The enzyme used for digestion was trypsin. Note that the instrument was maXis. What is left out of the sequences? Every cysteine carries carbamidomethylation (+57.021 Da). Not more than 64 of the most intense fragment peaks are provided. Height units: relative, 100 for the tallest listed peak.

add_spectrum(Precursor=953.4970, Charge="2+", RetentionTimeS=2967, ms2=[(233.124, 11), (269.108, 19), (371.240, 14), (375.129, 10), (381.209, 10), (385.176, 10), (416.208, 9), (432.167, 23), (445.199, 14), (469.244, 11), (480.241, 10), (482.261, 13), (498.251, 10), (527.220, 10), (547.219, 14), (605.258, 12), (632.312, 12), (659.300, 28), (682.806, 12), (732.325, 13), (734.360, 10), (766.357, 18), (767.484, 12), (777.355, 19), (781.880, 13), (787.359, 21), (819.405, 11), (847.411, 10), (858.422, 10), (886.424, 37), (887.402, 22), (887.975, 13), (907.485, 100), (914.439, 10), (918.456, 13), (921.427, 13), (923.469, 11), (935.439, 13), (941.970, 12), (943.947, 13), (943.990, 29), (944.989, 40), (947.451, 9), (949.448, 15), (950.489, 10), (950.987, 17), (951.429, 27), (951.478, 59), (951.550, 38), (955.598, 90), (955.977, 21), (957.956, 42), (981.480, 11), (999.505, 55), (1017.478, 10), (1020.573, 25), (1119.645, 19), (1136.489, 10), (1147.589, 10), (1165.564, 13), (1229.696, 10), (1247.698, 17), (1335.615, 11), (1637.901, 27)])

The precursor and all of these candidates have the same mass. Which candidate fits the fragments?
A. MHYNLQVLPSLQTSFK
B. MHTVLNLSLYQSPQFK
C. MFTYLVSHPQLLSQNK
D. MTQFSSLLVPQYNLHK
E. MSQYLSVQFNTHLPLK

Selected: A, MHYNLQVLPSLQTSFK.

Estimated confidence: 0.99
Peaks accounted for: 269.108 -> b2; 381.209 -> y3; 432.167 -> b3; 482.261 -> y4; 659.300 -> b5; 787.359 -> b6; 886.424 -> b7; 887.975 -> y15 2+; 907.485 -> y8; 944.989 -> prec-NH3 2+; 981.480 -> b8-H2O; 999.505 -> b8; 1020.573 -> y9; 1119.645 -> y10; 1165.564 -> b10-H2O; 1229.696 -> y11-H2O; 1247.698 -> y11; 1637.901 -> y14